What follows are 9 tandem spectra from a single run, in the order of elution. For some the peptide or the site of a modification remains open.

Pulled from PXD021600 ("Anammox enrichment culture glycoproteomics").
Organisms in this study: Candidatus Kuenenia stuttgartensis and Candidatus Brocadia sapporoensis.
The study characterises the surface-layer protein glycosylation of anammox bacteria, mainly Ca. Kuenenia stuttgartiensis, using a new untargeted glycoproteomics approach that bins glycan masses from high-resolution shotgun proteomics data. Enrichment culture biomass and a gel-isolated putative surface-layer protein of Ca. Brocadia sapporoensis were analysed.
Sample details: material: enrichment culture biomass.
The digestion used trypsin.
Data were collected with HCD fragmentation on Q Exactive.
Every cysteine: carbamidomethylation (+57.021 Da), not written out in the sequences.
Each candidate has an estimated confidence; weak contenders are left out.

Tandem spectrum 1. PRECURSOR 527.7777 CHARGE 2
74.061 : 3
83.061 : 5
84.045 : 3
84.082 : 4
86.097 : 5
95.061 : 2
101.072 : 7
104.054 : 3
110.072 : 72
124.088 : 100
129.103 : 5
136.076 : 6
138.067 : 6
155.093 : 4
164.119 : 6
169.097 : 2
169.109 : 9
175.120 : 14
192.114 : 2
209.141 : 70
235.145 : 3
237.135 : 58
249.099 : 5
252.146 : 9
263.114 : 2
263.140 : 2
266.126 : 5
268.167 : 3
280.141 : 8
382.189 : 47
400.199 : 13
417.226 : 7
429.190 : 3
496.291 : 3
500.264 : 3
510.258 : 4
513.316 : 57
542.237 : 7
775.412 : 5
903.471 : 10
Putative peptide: unknown

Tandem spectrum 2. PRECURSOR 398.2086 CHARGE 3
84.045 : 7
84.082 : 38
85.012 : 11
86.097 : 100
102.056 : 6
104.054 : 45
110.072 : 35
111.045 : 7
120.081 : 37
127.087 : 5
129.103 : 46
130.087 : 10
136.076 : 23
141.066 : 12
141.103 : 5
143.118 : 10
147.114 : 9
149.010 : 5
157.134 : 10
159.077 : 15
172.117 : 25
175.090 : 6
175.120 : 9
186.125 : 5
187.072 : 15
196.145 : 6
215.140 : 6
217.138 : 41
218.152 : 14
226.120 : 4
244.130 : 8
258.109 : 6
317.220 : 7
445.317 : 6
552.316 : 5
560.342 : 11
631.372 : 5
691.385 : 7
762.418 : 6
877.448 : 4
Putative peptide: none found

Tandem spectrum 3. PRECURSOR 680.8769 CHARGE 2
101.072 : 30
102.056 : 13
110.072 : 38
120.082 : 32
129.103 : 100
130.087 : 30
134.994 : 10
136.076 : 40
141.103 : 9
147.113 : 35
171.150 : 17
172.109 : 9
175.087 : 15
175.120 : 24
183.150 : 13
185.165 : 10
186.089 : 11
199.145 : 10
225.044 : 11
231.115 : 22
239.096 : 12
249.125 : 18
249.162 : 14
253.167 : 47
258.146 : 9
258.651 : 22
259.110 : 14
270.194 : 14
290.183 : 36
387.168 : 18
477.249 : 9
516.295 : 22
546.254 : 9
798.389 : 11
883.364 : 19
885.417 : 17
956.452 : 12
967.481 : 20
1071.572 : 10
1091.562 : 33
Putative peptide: unknown

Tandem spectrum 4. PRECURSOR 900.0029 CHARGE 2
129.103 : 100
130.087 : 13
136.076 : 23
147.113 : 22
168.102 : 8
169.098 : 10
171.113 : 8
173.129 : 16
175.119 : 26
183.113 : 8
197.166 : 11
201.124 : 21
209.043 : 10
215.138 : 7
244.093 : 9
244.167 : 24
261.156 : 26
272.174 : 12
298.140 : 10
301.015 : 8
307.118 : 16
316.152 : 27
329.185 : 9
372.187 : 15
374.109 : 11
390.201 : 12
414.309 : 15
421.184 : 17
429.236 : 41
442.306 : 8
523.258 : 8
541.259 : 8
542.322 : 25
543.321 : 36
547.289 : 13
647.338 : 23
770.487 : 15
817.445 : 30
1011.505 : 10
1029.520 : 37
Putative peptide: KLSITVQPN[+0.9840]GIGTVENK 0.90
Mods: deamidation on N9
Formula: C78H135N21O27
Intensity explained: 45%
Bond coverage: 7 of 16
Order taken from the database: K1-I4, T5-Q7, P8-N9, G10-I11, G12-V14
Peaks accounted for: y1+ +K = 147.113; y2+ +N = 261.156; y3+ +E = 390.201; y6+ +GTV = 647.338; y8+ +GI = 817.445; y10+ +PN[+0.9840] = 1029.520; b4+ = 442.306; b7+ +TVQ = 770.487; y1-H2O+ = 129.103; y1-NH3+ = 130.087; y3-H2O+ = 372.187; y10-H2O+ = 1011.505; a4+ = 414.309; TVQ internal = 329.185

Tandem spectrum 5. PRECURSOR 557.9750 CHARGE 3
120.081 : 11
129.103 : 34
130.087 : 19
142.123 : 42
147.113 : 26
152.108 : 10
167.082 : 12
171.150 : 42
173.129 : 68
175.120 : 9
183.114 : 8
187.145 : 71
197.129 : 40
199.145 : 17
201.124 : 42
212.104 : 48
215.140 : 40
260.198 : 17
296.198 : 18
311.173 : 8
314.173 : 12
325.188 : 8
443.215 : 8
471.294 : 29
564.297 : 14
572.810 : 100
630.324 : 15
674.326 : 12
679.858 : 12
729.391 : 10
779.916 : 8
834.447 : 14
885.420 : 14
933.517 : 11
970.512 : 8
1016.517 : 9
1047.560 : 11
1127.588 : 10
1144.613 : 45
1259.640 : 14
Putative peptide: no confident match

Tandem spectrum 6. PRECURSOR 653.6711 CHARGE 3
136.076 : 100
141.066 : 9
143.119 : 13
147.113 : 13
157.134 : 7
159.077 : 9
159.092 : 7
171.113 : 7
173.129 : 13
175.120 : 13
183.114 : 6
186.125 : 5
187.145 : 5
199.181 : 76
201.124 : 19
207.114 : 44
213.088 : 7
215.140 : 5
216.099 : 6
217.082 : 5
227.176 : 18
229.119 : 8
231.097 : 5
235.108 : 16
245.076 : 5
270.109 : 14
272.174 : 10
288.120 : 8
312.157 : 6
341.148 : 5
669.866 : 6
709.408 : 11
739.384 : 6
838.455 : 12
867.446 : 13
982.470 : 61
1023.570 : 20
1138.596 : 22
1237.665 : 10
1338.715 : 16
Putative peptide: no reliable match

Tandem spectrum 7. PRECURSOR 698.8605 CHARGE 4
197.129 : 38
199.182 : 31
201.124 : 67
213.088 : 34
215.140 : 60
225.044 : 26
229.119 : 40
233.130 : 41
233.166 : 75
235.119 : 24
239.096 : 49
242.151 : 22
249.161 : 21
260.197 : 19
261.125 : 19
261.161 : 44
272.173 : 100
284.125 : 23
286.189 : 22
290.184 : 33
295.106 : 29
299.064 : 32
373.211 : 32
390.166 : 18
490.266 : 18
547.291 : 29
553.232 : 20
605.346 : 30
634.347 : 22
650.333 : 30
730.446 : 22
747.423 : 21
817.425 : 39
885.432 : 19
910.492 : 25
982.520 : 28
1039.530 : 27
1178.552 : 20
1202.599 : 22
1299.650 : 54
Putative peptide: LAIFLAAKDEEQYPYEYIEETKK selected as M+1 0.90
Mods: none
Formula: C130H195N27O41
Intensity explained: 15%
Bond coverage: 6 of 22
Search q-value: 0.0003
Order taken from the database: L1-Y13, E19-K23
Peaks accounted for: y5+ = 634.347; y6+ +I = 747.423; y7+ +Y = 910.492; y8+ +E = 1039.530; y9+ +Y = 1202.599; y10+ +P = 1299.650; y10++ = 650.333

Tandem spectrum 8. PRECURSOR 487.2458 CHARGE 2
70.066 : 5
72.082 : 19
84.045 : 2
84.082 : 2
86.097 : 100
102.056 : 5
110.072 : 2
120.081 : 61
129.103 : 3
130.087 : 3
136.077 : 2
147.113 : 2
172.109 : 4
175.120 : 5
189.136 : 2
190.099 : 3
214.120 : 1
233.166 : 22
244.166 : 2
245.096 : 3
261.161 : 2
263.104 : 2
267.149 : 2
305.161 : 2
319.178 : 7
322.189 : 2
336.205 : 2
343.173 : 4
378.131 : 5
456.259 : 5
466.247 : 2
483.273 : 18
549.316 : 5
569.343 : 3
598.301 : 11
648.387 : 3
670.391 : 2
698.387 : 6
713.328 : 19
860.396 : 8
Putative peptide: LFDDFFR[+14.0157] 0.90
Mods: methylation on R7
Formula: C48H64N10O12
Intensity explained: 75%
Bond coverage: 6 of 6
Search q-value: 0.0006
Order taken from the database: none
Peaks accounted for: y1+ +R[+14.0157] = 189.136; y2+ +F = 336.205; y3+ +F = 483.273; y4+ +D = 598.301; y5+ +D = 713.328; y6+ +F = 860.396; b2+ +LF = 261.161; y1-NH3+ = 172.109; y2-NH3+ = 319.178; y3-NH3+ = 466.247; a2+ = 233.166; FD internal = 263.104; FDD internal = 378.131; immonium L/I = 86.097; immonium F = 120.081

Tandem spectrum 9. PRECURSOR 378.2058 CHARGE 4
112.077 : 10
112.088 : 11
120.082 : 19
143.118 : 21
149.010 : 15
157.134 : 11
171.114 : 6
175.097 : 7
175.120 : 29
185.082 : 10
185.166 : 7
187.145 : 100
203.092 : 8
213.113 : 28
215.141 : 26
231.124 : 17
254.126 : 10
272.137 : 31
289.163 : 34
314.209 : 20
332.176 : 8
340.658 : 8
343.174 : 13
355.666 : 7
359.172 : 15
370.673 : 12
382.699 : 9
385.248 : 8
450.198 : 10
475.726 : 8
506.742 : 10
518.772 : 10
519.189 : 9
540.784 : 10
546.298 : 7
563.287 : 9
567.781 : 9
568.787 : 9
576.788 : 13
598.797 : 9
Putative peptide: TLVAILDTVGSINR with a calcium ion in place of two protons (+37.947 Da); the site is not settled 0.90
Peaks accounted for: y1+ +R = 175.120; y2+ +N = 289.163; y5+ +GSI = 546.298; y8++ +D[+37.9469]TV = 450.198; y9++ +L = 506.742; y10++ +I = 563.287; y11++ +A = 598.797; b2+ +TL = 215.141; b3+ +V = 314.209; b4+ +A = 385.248; y2-NH3+ = 272.137; a2+ = 187.145; VA-CO internal = 143.118; VA internal = 171.114; immonium R-NH3 = 112.088